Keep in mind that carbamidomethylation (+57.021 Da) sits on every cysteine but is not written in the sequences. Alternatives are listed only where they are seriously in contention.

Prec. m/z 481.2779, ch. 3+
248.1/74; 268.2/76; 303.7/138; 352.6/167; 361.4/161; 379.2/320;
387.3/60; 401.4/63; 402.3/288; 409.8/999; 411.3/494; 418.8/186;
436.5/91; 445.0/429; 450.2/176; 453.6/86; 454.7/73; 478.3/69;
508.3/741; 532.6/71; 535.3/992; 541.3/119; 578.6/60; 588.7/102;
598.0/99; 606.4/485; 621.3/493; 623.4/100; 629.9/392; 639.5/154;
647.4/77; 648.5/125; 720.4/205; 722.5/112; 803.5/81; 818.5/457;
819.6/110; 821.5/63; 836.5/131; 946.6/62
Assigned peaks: 248.1 y2, 268.2 b6^2, 303.7 b7^2, 379.2 b4, 402.3 b9-H2O^2, 411.3 b9^2, 418.8 y7^2, 478.3 b5, 508.3 y4, 535.3 b6, 541.3 b11^2, 598.0 b12^2, 606.4 b7, 621.3 y5, 639.5 b13-H2O^2, 648.5 b13^2, 720.4 b8, 722.5 y6, 803.5 b9-H2O, 821.5 b9, 836.5 y7, 946.6 y9-H2O
Assignment: HGLAVGANTIFLTK (confident, 99%)
Precursor mass error: +2.1 ppm
Bonds covered: 10 of 13
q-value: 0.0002
Order taken from the database: H1-A4

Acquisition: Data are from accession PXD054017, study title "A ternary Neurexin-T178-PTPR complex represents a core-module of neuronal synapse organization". The study covers Mus musculus and Rattus norvegicus. Sample conditions: material: brain membrane fraction; treatment: affinity purification with anti-NRX1-3; method: Orbitrap Elite, CID top10. For digestion, trypsin was used. For these spectra the fragmentation method was CID. Expect fragment mass errors of up to 0.5 m/z.